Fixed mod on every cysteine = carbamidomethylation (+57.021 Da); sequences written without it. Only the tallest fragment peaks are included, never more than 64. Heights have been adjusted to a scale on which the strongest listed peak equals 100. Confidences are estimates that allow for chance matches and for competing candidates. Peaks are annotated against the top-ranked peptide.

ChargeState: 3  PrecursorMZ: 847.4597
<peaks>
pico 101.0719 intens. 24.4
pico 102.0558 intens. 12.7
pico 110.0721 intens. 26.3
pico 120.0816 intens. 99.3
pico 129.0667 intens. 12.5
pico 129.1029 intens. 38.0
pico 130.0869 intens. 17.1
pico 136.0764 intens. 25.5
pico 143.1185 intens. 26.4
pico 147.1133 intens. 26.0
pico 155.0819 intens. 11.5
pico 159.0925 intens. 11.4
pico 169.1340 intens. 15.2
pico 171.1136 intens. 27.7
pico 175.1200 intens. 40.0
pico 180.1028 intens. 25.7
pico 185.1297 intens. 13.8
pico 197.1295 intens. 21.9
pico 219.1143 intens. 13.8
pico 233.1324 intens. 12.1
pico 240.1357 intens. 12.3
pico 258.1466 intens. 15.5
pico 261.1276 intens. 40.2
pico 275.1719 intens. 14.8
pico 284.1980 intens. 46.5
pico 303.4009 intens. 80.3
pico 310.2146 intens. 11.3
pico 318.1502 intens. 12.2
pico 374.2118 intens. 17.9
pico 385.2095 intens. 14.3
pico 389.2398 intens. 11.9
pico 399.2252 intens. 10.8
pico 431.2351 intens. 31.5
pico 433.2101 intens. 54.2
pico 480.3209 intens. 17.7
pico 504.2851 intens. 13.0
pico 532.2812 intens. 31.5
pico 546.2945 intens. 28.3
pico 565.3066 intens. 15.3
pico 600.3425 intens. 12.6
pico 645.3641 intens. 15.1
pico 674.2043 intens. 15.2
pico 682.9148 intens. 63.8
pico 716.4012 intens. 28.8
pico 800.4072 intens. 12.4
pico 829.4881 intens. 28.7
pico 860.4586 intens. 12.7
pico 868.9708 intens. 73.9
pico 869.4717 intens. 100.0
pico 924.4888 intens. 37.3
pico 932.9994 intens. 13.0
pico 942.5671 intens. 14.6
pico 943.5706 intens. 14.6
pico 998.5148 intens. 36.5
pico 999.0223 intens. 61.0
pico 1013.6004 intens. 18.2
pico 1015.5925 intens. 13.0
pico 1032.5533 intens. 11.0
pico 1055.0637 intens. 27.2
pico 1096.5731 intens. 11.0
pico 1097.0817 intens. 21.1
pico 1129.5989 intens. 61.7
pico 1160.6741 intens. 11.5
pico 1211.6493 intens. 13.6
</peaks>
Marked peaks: y_1 = 175.1200, y_11^2 = 682.9148, y_14^2 = 868.9708, y_15^2 = 932.9994, y_16^2 = 998.5148, y_17^2 = 1055.0637, b_2 = 171.1136, b_3 = 284.1980, b_4 = 431.2351, y_14-NH3^2 = 860.4586, y_15-NH3^2 = 924.4888, b_5-CH4SO = 480.3209, a_2 = 143.1185, internal ILM[+15.9949] = 374.2118, immonium Q = 101.0719, immonium E = 102.0558, immonium H = 110.0721, immonium F = 120.0816, y_14^2 isotope = 869.4717, y_16^2 isotope = 999.0223
ID: GILM[+15.9949]LMQPCDHIIEIAFPLRR selected as M+1
Estimated confidence: 0.90
Alternatives: none found
Modifications: oxidation on M4
Chemical formula: C113H187N31O29S3
Bonds covered: 8 of 20
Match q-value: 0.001
Protein: Glutamate dehydrogenase, mitochondrial (Gdh, P54385)
Protein positions: 95-115
Taxon: Drosophila melanogaster
Neutral mass: 2539.357 Da (M+1 peak)
Order not fixed by the main ion series: G1-I2, P8-D10, H11-R20

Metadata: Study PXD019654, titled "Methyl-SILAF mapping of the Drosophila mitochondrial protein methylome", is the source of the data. The specimen is from Drosophila melanogaster. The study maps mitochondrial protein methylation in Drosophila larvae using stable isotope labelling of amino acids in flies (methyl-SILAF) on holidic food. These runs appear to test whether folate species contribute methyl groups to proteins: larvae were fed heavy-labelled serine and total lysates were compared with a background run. Digestion protease: trypsin. Fragmentation was done with HCD.